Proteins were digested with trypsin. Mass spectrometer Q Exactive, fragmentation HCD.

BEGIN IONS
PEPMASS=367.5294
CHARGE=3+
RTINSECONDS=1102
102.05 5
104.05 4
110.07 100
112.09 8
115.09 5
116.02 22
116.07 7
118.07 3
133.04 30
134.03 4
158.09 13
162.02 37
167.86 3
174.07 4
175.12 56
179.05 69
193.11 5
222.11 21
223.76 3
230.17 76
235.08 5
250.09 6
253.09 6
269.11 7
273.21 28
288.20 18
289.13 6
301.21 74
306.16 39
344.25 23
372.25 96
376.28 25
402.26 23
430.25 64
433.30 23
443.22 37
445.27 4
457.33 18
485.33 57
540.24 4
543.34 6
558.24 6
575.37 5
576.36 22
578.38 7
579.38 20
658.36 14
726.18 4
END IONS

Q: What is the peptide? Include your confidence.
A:
* [TMT6plex]-AELDHMR: 99%

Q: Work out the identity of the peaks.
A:
110.07,immonium H
230.17,intact tag
301.21,b1
430.25,b2
175.12,y1
306.16,y2
443.22,y3
273.21,a1
402.26,a2
222.11,y3(2+)
658.36,b4
158.09,y1-17
112.09,immonium R-17
269.11,internal HM
558.24,y4
543.34,b3
289.13,y2-17
253.09,internal DH
102.05,immonium E
104.05,immonium M

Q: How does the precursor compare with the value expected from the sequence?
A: Theory gives m/z 367.5288; the error is then +1.5 ppm.

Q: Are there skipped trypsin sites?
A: None.